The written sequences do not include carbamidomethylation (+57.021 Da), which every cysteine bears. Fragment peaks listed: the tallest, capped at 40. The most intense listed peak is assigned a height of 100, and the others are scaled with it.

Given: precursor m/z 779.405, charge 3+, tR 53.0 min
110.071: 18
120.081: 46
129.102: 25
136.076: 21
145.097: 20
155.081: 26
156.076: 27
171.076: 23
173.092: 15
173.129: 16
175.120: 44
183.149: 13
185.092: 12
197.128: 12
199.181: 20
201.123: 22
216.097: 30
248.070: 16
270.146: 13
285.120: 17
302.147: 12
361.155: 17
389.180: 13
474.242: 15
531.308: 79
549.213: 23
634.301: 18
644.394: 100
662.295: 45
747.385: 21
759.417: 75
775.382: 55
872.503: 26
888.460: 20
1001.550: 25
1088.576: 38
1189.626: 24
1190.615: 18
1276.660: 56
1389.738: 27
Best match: ATPGFSCLLLSTSEIDLPMKR (prob. 0.99)
Modified residues: only the fixed ones | Elemental formula: C102H170N26O32S2 | Calculated monoisotopic mass: 2335.1916 Da | Intensity explained: 70% | Bond coverage: 14 of 20 | Neutral mass: 2335.193 Da | Order not fixed by the main ion series: A1-T2, G4-F5, C7-L9, P18-K20
Peak annotations: 175.12 = y(1)+ +R | 531.31 = y(4)+ +PMK | 644.39 = y(5)+ +L | 759.42 = y(6)+ +D | 872.50 = y(7)+ +I | 1001.55 = y(8)+ +E | 1088.58 = y(9)+ +S | 1189.63 = y(10)+ +T | 1276.66 = y(11)+ +S | 1389.74 = y(12)+ +L | 888.46 = y(15)++ +CLL | 173.09 = b(2)+ +AT | 270.15 = b(3)+ +P | 474.24 = b(5)+ +GF | 155.08 = b(2)-H2O+ | 145.10 = a(2)+ | 173.13 = LS-CO internal | 201.12 = LS internal | 248.07 = SC internal | 361.16 = SCL internal | 389.18 = PGFS internal | 549.21 = PGFSC internal | 662.30 = PGFSCL internal | 120.08 = imm(F)

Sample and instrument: Sample conditions: run type: standard. MS2 fragmentation method: HCD. No biological sample was used; the peptides were synthesised.